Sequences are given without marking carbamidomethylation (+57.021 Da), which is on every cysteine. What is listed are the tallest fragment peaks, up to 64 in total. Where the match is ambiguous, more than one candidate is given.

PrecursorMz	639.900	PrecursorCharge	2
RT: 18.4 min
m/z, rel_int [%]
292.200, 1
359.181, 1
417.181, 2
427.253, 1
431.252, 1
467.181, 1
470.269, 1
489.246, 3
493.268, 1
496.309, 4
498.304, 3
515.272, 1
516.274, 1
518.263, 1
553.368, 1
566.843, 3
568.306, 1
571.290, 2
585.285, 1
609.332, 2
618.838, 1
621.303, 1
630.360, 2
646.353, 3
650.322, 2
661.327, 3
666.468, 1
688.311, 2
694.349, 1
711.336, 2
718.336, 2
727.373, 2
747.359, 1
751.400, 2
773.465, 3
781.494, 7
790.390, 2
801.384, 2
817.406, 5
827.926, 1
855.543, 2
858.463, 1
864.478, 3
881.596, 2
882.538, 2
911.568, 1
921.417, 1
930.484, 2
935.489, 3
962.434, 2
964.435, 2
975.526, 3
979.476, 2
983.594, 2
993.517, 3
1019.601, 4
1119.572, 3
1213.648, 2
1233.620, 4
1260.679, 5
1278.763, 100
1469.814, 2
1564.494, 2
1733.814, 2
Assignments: {"y4": 498.30, "b10++": 566.84, "b6": 666.47, "b7": 781.49, "b8": 882.54, "b9": 1019.60}
Proposed peptide: RILGLLDTHLK (confidence 90%)
Modifications: none; Chemical formula: C58H103N17O15; Matched intensity: 9%; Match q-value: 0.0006; Taxon: Mus musculus; Precursor neutral mass: 1277.785 Da; Residues the ladder does not order: R1-L6

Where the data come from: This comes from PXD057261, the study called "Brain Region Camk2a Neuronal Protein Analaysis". The material is from Mus musculus. Digestion protease: trypsin. The measurements were made on timsTOF Pro.